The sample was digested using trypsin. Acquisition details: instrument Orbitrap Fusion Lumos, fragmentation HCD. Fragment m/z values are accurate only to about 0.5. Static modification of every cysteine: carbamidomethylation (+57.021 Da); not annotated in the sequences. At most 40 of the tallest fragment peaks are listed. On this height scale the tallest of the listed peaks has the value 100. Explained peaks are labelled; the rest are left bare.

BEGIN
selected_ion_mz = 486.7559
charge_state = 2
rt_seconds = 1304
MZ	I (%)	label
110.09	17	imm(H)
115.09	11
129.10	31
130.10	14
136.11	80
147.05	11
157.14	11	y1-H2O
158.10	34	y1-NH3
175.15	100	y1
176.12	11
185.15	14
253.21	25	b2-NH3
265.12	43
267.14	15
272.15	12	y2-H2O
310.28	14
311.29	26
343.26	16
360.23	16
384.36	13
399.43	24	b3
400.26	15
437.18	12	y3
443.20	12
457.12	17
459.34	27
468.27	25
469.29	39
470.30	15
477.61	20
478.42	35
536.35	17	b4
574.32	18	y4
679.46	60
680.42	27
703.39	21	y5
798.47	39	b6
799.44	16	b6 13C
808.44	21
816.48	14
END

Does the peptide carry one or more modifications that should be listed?
No, none.

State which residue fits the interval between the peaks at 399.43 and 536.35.
The spacing of 136.92 matches histidine (H), whose residue mass is 137.06.

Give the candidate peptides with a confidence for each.
LREHFDR
Assignment confidence: strong

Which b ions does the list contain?
b3, b4 and b6.

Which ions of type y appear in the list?
y1, y3, y4 and y5.

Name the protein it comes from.
Uncharacterized protein (Tb09.211.2430, Q38DR3), residues 194 to 200.